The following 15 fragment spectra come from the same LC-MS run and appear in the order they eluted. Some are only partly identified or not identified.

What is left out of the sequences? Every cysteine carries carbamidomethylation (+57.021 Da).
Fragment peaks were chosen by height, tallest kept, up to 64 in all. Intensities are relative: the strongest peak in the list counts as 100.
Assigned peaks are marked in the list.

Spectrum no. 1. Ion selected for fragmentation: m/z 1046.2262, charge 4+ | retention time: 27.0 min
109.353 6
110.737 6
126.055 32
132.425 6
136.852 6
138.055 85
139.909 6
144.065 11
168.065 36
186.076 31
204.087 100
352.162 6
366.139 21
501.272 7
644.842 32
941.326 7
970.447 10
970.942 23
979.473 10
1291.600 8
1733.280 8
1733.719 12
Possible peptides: no peptide assigned

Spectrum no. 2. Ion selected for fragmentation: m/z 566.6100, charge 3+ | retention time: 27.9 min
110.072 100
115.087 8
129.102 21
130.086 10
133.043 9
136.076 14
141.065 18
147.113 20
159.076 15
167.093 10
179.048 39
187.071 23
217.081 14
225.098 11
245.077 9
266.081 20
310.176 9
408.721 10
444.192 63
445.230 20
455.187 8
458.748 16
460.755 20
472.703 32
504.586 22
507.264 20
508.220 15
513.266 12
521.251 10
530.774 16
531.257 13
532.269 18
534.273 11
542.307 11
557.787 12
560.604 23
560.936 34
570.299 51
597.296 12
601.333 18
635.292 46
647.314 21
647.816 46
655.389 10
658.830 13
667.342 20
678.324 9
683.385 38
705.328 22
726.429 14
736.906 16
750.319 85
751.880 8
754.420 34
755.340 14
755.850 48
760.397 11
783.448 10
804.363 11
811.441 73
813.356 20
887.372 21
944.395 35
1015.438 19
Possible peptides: none found

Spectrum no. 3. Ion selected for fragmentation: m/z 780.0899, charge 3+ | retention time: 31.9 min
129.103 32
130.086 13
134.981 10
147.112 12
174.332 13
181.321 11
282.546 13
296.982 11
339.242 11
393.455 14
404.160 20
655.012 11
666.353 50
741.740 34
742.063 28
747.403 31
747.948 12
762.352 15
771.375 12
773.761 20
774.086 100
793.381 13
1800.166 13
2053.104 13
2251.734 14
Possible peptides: no reliable match

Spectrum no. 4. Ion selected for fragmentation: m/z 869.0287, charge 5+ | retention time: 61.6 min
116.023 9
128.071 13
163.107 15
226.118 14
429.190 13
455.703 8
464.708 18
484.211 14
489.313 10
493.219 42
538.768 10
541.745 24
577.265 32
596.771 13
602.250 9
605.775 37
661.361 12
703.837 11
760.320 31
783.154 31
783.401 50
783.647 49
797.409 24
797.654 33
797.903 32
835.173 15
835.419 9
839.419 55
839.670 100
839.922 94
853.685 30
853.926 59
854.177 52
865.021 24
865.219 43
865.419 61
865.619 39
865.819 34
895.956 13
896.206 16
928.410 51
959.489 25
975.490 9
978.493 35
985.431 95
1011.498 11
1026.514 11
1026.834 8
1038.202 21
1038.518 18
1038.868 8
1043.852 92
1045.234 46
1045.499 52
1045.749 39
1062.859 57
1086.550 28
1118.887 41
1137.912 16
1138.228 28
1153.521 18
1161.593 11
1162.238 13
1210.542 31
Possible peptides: not identified

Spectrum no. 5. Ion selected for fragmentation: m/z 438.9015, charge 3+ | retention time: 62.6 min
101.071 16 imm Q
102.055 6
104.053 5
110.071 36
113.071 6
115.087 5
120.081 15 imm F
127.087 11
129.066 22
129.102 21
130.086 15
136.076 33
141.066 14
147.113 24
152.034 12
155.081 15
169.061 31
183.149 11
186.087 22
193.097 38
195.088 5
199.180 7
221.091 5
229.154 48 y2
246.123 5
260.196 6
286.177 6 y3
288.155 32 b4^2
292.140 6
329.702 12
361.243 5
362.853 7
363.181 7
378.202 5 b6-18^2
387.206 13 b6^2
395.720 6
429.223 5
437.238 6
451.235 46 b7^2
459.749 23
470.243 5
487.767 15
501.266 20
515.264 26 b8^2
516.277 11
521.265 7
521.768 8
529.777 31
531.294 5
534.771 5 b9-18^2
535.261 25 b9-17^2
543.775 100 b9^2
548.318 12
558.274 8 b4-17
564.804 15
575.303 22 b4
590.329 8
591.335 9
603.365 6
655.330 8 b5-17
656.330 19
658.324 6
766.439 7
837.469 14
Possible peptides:
#1 RRFDPTQQGPI - 0.85

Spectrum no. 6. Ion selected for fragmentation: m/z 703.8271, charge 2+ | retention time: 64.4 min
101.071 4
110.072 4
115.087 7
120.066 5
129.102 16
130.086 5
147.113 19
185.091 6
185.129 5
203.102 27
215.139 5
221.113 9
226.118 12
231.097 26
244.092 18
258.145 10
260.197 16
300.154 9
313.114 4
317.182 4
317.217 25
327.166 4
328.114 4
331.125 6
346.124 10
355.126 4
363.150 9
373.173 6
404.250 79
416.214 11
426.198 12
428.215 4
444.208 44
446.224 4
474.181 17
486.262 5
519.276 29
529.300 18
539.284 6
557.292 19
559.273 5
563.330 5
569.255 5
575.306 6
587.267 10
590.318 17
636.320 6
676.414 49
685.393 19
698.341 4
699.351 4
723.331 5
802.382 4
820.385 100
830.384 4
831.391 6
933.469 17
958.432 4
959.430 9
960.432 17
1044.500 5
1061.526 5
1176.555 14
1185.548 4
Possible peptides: not identified

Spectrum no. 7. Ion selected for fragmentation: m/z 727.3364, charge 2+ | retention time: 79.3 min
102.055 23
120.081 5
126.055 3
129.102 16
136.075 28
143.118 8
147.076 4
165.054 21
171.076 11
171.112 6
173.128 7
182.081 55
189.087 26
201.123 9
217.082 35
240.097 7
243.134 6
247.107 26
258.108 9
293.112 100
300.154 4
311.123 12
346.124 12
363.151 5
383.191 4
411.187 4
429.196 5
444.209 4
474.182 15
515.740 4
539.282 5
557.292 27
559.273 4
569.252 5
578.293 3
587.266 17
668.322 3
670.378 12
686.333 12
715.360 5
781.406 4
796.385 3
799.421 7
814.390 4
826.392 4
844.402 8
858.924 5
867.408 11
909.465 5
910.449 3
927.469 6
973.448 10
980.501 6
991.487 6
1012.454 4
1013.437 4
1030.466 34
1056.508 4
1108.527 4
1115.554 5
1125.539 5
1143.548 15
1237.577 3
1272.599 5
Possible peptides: unknown

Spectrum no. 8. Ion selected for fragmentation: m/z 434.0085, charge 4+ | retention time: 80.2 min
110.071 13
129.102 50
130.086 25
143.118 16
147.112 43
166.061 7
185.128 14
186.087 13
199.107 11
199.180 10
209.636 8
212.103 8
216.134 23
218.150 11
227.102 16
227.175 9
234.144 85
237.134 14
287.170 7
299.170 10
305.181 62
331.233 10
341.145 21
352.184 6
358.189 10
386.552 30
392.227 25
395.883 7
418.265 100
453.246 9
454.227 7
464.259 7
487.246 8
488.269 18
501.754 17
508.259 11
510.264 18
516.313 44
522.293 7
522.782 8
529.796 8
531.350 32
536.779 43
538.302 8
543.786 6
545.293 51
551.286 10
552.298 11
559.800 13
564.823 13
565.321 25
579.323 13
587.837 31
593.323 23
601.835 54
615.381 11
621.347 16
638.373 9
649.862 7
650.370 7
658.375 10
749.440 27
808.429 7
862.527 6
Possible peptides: unknown
Some peaks fit a peptide that may have been co-isolated: GGVHLTKDPNVVGQLAK, 4+, precursor 434.00. Ions: 147.112 -> y1; 218.150 -> y2; 331.233 -> y3; 464.259 -> b5; 516.313 -> y5; 615.381 -> y6; 808.429 -> b8

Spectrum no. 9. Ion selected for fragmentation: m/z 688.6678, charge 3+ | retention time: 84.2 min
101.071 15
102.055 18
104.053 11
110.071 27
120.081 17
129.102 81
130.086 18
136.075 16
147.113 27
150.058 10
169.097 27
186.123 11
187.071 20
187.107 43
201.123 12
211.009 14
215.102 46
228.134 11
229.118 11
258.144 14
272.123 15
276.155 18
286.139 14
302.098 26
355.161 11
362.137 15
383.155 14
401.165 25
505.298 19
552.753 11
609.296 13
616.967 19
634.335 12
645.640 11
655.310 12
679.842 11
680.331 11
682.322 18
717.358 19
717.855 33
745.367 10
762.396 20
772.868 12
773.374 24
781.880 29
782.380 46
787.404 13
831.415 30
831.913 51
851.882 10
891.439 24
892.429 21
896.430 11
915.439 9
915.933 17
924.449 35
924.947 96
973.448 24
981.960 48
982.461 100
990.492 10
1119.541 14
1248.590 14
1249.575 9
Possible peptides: no reliable match

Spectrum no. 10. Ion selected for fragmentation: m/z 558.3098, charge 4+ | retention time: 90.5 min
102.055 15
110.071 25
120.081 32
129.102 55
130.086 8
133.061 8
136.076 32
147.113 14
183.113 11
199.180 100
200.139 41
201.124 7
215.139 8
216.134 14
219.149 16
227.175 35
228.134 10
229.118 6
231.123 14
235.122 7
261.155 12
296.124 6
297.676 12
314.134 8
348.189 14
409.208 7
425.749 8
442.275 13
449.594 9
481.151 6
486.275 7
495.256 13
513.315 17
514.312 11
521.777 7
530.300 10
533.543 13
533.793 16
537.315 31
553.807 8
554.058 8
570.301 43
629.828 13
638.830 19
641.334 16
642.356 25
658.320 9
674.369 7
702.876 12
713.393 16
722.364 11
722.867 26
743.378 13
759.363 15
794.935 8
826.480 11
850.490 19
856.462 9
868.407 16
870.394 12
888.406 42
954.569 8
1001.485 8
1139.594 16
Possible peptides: no confident match

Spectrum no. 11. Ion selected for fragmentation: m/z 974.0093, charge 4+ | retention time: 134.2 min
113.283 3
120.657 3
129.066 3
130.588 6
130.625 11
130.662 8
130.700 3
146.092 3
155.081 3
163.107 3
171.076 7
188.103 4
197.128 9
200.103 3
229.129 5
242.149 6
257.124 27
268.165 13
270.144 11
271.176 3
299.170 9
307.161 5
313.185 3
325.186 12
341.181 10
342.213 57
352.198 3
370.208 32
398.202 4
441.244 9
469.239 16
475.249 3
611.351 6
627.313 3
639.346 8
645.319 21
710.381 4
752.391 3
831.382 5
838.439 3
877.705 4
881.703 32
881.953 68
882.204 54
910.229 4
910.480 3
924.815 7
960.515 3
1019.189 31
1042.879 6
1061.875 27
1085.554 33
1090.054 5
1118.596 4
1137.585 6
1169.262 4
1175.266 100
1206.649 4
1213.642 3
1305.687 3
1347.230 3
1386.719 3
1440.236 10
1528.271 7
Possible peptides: unknown

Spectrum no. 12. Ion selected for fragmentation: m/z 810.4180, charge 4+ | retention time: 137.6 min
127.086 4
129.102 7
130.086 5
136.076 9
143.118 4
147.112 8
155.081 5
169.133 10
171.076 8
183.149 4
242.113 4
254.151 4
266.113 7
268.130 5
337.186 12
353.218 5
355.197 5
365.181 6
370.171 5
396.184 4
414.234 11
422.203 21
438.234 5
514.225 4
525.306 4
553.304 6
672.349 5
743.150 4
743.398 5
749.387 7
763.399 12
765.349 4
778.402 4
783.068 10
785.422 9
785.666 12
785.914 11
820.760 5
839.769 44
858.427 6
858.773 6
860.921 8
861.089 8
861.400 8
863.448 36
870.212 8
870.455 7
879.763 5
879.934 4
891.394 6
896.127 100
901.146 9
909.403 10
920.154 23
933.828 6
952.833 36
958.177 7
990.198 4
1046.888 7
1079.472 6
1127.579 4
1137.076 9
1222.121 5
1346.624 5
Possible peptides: none found

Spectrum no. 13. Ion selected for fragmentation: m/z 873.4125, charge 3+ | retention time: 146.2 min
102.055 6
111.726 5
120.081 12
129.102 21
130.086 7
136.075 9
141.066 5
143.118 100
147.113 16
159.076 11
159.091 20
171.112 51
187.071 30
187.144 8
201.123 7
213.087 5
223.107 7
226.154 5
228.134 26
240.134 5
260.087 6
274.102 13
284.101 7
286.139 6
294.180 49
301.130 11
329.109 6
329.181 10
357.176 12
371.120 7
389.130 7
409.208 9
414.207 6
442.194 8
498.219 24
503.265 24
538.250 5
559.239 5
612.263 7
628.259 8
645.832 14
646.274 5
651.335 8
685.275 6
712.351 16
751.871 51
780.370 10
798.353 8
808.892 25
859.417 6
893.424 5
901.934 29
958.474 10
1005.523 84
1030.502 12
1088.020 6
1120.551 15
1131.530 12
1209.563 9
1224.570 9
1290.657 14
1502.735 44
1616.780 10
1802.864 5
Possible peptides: none found

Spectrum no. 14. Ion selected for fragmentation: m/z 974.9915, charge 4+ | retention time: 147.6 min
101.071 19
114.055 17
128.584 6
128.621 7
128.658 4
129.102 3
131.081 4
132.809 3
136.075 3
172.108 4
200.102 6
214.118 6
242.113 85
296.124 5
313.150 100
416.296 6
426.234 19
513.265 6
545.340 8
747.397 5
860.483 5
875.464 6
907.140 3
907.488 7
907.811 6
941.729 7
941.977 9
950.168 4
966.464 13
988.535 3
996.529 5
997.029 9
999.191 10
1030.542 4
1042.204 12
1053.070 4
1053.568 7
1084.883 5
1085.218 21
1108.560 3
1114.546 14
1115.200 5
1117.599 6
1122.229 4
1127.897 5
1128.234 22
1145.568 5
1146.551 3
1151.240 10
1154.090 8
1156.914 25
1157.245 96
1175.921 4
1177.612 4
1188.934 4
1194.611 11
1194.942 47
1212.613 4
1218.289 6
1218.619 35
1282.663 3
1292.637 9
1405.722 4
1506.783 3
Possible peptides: unidentified

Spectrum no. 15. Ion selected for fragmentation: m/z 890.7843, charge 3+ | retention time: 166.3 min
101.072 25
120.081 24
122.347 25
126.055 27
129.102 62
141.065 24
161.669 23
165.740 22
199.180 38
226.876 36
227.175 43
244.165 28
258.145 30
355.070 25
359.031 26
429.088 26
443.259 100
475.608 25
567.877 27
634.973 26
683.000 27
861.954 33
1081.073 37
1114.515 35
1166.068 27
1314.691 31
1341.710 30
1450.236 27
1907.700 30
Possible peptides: unassigned

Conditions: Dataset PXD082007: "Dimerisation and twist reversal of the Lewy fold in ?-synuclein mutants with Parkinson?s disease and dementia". The origin of the sample is Homo sapiens. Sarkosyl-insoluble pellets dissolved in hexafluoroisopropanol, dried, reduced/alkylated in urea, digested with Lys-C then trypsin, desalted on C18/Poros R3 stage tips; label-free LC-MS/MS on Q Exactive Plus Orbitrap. Sample details: material: brain; extract: sarkosyl-insoluble fraction; method: label-free LC-MS/MS, Q Exactive Plus. Cleaved with trypsin. Method used for fragmentation: HCD.